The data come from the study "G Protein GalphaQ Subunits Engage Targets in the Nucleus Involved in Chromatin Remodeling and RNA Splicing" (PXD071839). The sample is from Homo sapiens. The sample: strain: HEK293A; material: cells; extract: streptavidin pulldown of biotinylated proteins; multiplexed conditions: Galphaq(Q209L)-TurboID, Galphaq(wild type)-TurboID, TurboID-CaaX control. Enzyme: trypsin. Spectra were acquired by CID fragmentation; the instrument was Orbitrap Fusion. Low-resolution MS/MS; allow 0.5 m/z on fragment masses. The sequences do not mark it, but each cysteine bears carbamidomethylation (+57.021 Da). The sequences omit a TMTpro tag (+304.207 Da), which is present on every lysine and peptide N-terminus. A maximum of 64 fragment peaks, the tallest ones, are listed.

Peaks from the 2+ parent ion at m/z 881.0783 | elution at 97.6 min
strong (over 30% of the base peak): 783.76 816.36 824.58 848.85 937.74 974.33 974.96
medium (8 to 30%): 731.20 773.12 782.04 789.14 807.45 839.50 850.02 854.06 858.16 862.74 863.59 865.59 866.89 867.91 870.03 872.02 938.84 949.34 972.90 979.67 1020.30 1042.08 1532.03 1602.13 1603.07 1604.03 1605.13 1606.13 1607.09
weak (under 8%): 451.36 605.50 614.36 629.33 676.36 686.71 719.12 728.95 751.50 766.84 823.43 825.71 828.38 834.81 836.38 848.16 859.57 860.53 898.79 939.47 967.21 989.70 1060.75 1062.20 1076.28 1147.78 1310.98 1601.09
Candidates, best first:
#1 SLKPLYK [high]
Modifications: only the fixed ones; Molecular formula: C65[13C]21H144N12[15N]6O19; Monoisotopic mass: 1760.1382 Da; Precursor mass error: +2.2 ppm; Intensity explained: 16%; Cleavages seen: 3 of 6; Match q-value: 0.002; Order taken from the database: S1-K3, P4-L5
Assigned peaks: y1 at 451.36, y2 at 614.36, y4 at 824.58, b3 at 937.74, b5 at 1147.78, b6 at 1310.98, y4-NH3 at 807.45, precursor-H2O++ at 872.02, y4 isotope at 825.71, b3 isotope at 938.84